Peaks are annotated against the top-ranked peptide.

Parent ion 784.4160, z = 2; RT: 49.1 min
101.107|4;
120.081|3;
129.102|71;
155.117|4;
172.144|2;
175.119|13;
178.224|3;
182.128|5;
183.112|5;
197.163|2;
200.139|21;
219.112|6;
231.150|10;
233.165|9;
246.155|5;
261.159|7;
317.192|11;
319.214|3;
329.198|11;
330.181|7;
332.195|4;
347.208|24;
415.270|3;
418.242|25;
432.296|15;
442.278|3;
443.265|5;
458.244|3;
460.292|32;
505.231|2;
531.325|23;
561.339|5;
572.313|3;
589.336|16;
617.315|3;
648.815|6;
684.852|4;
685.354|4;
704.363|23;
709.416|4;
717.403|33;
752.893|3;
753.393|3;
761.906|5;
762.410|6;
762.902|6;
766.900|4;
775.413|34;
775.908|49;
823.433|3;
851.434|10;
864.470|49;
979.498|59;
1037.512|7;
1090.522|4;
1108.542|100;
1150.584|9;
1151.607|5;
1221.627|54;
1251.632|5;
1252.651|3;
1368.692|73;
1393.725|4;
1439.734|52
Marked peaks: y1 (175.119), y2 (246.155), y3 (317.192), y4 (418.242), y5 (531.325), y6 (717.403), y7 (864.470), y8 (979.498), y9 (1108.542), y10 (1221.627), y11 (1368.692), y11^2 (684.852), y12 (1439.734), b2 (200.139), b3 (347.208), b4 (460.292), b5 (589.336), b6 (704.363), b7 (851.434), b8 (1037.512), b9 (1150.584), b10 (1251.632), b12 (1393.725), y9-H2O (1090.522), b2-H2O (182.128), b2-NH3 (183.112), b3-H2O (329.198), b3-NH3 (330.181), b4-H2O (442.278), b4-NH3 (443.265), b5-NH3 (572.313), b10-H2O^2 (617.315), a1 (101.107), a2 (172.144), a3 (319.214), a4 (432.296), a5 (561.339), a7 (823.433), precursor-H2O^2 (775.413), precursor-NH3^2 (775.908), internal AF (219.112), internal FI-CO (233.165), internal FI (261.159), internal AFI (332.195), internal FIED (505.231), Imm-F (120.081), y11^2 iso1 (685.354)
Candidates, best first:
1) KAFIEDFWLTAAR	secure
Formula: C75H110N18O19
Calculated monoisotopic mass: 1566.8195 Da
Precursor mass error: -1.3 ppm
Intensity explained: 86%
Bonds covered: 12 of 12
Measured neutral mass: 1566.817 Da
Order taken from the database: none

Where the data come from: The sample: run type: standard. Note that fragmentation was by HCD. Origin: chemical peptide synthesis.